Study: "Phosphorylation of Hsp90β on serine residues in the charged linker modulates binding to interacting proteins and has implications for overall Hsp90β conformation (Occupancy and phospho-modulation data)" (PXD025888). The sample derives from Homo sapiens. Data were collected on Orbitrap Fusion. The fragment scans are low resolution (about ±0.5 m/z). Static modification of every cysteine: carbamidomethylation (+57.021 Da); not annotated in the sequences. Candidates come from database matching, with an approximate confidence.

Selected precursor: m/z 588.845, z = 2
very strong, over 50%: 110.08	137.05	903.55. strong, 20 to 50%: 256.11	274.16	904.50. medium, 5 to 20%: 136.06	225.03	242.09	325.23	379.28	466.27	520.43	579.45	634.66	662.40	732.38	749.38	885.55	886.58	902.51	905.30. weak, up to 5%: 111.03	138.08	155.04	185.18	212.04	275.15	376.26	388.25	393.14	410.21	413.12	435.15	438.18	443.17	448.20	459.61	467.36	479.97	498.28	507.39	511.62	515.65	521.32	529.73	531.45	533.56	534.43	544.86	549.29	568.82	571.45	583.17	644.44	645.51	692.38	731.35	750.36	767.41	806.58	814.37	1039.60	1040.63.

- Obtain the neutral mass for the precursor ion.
  (m/z − 1.00728) × 2 = 1175.675 Da.

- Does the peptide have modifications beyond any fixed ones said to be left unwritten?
  Yes, a heavy SILAC label on K2 and a heavy SILAC label on K10.

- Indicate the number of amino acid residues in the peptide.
  Number of residues: 10.

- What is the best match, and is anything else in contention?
  1. HK[Label:13C(6)15N(2)]PNLLSHSK[Label:13C(6)15N(2)]	99%

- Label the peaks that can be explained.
  m/z 242.09: y(2)
m/z 379.28: y(3)
m/z 466.27: y(4)
m/z 579.45: y(5)
m/z 692.38: y(6)
m/z 806.58: y(7)
m/z 903.55: y(8)
m/z 1039.60: y(9)
m/z 520.43: y(9)(2+)
m/z 274.16: b(2)
m/z 137.05: y(1)-H2O
m/z 885.55: y(8)-H2O
m/z 256.11: b(2)-H2O
m/z 904.50: y(8)+i
m/z 1040.63: y(9)+i

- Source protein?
  DNA-binding protein REPIN1 (REPIN1, Q9BWE0), residues 303 to 312.

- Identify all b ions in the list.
  b2.

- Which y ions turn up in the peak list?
  y2, y3, y4, y5, y6, y7, y8 and y9.